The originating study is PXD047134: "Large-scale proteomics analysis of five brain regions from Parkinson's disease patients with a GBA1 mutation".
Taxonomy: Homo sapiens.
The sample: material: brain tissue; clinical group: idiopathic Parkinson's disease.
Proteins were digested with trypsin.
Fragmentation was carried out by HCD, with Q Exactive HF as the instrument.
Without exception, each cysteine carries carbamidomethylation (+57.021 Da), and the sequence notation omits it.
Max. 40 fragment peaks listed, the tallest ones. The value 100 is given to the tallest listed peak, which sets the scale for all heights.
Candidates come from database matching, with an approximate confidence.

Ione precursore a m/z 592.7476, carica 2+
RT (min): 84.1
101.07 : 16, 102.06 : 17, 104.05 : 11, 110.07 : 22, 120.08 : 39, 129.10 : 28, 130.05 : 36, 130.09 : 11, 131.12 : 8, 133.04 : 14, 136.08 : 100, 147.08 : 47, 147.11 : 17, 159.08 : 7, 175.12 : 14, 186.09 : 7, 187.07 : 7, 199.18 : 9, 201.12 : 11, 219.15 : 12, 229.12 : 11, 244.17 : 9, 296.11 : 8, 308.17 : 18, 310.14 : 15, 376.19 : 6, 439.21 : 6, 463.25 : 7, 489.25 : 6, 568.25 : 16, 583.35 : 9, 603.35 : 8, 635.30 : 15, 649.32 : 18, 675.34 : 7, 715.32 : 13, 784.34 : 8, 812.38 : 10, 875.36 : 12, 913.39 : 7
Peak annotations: 101.07 Q immonium; 102.06 E immonium; 104.05 M immonium; 110.07 H immonium; 120.08 F immonium; 130.05 y1-NH3; 133.04 C(cam) immonium; 136.08 Y immonium; 147.08 y1; 308.17 b3; 310.14 y2; 439.21 b4; 568.25 b5; 715.32 b6; 875.36 b7
Ranking:
1) VAHMEFCYQ (confident)
Mass error: +1.3 ppm | Intensity explained: 59% | Bonds covered: 6 of 8 | Organism: Homo sapiens | Order not fixed by the main ion series: V1-H3